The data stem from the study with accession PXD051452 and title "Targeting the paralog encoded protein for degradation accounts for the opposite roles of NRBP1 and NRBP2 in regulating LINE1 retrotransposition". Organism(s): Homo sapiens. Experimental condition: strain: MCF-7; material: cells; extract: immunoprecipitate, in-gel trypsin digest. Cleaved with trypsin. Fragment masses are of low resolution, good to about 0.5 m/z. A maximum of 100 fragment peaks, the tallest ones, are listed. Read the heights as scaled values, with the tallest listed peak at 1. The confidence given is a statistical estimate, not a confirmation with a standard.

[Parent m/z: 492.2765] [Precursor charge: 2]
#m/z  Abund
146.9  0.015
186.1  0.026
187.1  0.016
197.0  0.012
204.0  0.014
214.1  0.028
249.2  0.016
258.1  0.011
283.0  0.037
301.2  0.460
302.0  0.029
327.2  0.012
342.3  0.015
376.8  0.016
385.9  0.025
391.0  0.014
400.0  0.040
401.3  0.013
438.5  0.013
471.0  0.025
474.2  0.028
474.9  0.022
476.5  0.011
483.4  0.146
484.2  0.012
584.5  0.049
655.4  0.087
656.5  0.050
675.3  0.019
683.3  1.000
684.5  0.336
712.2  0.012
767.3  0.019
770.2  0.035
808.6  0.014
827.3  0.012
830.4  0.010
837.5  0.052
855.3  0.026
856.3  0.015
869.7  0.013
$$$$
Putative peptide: GRPC[Carbamidomethyl]LVPGK (99%)
PTMs: carbamidomethylation on C4; Formula: C42H74N14O11S; Precursor mass error: +0.2 ppm; Matched intensity: 80%; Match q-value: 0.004; Protein match: RecQ-mediated genome instability protein 2 (RMI2, Q96E14); Protein positions: 92-100; Protein's organism: Homo sapiens; Observed mass: 982.538 Da
Peak annotations: 301.2 y3, 400.0 y4, 385.9 y7++, 214.1 b2, 471.0 b4, 584.5 b5, 683.3 b6, 837.5 b8, 655.4 a6 or y6-H2O, 483.4 precursor-H2O++, 684.5 b6 M+1